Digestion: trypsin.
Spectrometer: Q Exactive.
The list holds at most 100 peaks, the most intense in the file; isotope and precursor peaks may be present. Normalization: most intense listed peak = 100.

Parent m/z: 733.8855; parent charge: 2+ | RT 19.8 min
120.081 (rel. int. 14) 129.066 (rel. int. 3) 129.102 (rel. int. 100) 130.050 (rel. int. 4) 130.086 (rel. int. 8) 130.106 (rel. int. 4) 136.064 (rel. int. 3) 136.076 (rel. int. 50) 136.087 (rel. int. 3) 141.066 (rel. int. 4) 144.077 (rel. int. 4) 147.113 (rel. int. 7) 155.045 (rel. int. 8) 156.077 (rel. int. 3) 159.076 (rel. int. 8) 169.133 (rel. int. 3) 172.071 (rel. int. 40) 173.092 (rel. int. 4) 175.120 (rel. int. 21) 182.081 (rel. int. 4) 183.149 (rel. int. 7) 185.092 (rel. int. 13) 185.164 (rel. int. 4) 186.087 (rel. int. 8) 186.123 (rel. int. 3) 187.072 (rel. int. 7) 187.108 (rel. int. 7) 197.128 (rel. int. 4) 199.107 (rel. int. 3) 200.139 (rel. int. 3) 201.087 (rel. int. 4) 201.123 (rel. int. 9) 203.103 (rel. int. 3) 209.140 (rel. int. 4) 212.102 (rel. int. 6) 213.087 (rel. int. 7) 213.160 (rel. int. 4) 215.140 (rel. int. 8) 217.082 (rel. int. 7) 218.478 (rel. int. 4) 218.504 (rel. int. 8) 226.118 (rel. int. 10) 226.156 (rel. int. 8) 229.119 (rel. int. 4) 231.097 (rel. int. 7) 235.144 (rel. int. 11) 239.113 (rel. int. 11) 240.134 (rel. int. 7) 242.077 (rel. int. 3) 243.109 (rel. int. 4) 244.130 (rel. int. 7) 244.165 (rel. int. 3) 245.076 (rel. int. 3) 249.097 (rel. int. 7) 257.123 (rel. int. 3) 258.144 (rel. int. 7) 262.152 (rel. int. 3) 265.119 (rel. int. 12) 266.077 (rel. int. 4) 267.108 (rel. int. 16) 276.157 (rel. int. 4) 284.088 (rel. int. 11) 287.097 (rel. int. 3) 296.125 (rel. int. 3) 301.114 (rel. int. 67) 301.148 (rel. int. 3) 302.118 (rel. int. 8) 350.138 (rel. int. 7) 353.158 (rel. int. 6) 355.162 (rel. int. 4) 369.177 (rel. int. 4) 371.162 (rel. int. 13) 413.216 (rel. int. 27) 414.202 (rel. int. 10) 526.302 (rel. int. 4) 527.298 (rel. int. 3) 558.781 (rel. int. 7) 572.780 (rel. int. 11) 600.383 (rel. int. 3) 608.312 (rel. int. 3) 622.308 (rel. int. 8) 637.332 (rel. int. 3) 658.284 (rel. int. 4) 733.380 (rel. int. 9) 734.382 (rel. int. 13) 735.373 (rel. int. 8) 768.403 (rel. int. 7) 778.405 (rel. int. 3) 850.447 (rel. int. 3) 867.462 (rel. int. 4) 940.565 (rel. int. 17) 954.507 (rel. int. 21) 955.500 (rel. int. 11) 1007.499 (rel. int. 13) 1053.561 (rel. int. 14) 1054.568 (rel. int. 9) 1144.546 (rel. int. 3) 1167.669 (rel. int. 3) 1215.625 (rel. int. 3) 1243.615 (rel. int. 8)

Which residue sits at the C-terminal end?
Lysine (K)

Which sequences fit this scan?
NGEIVSVNQIHEK, 0.99

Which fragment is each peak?
| m/z | ion |
|---|---|
| 129.102 | y1-18 |
| 301.114 | b3 |
| 172.071 | b2 |
| 413.216 | y3 |
| 954.507 | y8 |
| 1053.561 | y9 |
| 284.088 | b3-17 |
| 414.202 | b4 |
| 1054.568 | y9 M+1 |
| 155.045 | b2-17 |
| 130.086 | y1-17 |
| 302.118 | b3 M+1 |
| 258.144 | y2-18 |
| 147.113 | y1 |
| 768.403 | y6 |
| 867.462 | y7 |
| 276.157 | y2 |
| 130.106 | y1-18 M+1 |
| 526.302 | y4 |
| 144.077 | a2 |
| 527.298 | y9^2+ |
| 850.447 | y7-17 |
| 637.332 | y5-17 |